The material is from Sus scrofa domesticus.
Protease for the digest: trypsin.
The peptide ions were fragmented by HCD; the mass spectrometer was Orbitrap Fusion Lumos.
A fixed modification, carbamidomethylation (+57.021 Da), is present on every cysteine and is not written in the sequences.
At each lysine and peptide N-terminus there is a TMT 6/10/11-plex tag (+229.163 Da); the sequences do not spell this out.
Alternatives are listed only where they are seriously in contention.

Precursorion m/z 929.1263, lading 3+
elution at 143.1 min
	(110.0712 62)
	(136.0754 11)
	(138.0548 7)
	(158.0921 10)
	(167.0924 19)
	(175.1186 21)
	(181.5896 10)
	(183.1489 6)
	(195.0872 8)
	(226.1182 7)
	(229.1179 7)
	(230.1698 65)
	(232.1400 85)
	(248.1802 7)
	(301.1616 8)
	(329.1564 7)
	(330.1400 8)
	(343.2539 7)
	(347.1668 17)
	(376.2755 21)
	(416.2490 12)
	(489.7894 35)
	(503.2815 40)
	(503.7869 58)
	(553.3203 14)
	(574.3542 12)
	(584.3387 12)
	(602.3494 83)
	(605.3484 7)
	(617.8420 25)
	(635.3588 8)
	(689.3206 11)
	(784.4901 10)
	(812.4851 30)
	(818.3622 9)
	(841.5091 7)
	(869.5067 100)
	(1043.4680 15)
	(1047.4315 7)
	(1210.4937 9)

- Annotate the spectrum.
  b6 = 869.5067 | y2 = 232.1400 | b3 = 602.3494 | intact tag = 230.1698 | imm. H = 110.0712 | b7 2+ = 503.7869 | b2 = 503.2815 | b5 = 812.4851 | b9 2+ = 617.8420 | y1 = 175.1186 | int(GH-CO) = 167.0924 | y3 = 347.1668 | b8 2+ = 553.3203 | b3-H2O = 584.3387 | b1 = 416.2490 | a3 = 574.3542 | imm. Y = 136.0754 | y7 = 689.3206 | a5 = 784.4901 | y1-NH3 = 158.0921 | y12 = 1210.4937 | y8 = 818.3622 | y3-NH3 = 330.1400 | int(GH) = 195.0872 | y11 = 1047.4315 | y3-H2O = 329.1564 | a6 = 841.5091 | int(VE) = 229.1179

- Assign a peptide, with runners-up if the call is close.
  WSVPLGHVEVIEYGGDEGVGEN(deam)GR
Probability: 99%

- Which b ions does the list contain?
  b1, b2, b3, b5, b6, b7, b8 and b9.

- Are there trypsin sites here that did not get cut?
  There are none.